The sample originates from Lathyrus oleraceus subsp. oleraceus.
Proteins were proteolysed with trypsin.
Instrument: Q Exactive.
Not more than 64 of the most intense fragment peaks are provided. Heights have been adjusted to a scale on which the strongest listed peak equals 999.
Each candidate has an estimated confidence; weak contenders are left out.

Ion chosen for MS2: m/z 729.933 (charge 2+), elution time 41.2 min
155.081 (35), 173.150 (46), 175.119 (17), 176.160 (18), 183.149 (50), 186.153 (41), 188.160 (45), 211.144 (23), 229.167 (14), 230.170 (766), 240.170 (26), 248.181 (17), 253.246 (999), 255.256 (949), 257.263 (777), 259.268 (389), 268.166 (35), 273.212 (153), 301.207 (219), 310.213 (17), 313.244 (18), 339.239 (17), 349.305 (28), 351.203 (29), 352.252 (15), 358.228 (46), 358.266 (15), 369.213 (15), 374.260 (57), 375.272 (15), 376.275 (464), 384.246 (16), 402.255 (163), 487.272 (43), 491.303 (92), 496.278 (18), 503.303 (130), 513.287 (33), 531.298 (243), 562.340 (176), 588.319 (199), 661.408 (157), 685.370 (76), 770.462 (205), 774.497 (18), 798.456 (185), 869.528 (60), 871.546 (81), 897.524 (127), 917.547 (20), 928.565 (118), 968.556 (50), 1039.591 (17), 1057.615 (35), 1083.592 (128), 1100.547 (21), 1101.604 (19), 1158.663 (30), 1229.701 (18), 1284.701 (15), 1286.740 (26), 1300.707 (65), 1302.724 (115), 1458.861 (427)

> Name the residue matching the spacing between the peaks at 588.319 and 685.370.
Gap: 97.051 | Match: proline (P) | Residue mass: 97.053

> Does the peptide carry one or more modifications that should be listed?
Yes, record a TMT 6/10/11-plex tag on the N-terminus and a TMT 6/10/11-plex tag on K10.

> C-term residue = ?
The residue is lysine (K).

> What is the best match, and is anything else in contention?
{"(tmt)-ATEGPIVADK(tmt)": "secure"}

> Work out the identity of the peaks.
cleaved tag 230.17
GPI internal 268.17
a1 273.21
b1 301.21
PIV internal 310.21
y1-H2O 358.27
a2 374.26
y1 376.28
b2-H2O 384.25
b2 402.26
y2 491.30
PIVAD internal 496.28
a3 503.30
b3-H2O 513.29
b3 531.30
y3 562.34
b4 588.32
y4 661.41
b5 685.37
a6 770.46
y5 774.50
b6 798.46
a7 869.53
y6 871.55
b7 897.52
y7 928.57
b8 968.56
y8-H2O 1039.59
y8 1057.62
b9 1083.59
y9 1158.66
precursor 1458.86

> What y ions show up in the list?
y1, y2, y3, y4, y5, y6, y7, y8 and y9.

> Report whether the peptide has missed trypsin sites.
None present.

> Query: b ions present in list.
b1, b2, b3, b4, b5, b6, b7, b8 and b9.

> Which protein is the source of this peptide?
Proteasome subunit beta (KIW84_035114, A0A9D4Y0K4, Pisum sativum), residues 58 to 67; the same sequence is also encoded elsewhere (other genes: 1).